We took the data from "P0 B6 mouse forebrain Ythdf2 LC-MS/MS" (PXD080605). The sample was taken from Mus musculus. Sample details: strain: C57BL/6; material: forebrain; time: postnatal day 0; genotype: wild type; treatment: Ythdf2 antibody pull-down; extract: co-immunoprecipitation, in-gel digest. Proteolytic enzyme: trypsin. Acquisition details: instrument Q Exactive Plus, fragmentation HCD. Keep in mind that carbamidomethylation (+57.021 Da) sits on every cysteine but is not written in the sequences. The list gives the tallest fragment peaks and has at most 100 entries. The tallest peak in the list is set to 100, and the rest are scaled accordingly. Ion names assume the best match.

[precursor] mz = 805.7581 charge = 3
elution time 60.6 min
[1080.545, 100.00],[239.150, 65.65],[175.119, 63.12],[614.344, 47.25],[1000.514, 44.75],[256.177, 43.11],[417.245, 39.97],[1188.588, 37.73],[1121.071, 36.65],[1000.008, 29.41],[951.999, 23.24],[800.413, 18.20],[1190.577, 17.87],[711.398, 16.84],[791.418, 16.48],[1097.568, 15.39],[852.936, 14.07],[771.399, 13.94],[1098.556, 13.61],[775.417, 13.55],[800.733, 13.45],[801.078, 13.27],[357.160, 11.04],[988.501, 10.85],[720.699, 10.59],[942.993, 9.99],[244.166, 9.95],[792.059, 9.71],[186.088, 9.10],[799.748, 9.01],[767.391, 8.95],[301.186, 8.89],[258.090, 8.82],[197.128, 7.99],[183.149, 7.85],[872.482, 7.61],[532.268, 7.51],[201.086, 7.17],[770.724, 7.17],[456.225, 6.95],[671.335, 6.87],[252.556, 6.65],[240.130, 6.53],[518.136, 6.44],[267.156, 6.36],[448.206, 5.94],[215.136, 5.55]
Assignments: y1 175.119, y3 417.245, y4 532.268, y10^2 614.344, y14^2 771.399, y15^2 852.936, y17^2 951.999, y19^2 1080.545, y19^3 720.699, b2 256.177, b6 711.398, b9 988.501, b11 1188.588, b18^2 1000.008, b20^2 1121.071, y5-NH3 671.335, y9-NH3 1097.568, y17-H2O^2 942.993, b2-NH3 239.150, p-H2O^3 799.748, int. GQ 186.088, int. AE 201.086, int. PC 258.090, int. PCV 357.160, int. PCVV 456.225, b18^2 iso1 1000.514
Peptide: VRPCVVYGGAEIGQQIRDLER
Confidence: 90%
PTMs: only the fixed ones; Molecular formula: C103H171N33O32S; Calculated monoisotopic mass: 2414.2489 Da; Explained intensity: 76%; Cleavages seen: 9 of 20; Organism: Mus musculus; Precursor neutral mass: 2414.252 Da; Stretches of unproven order: V1-R2, P3-C4, A10-E11, I12-R17, L19-E20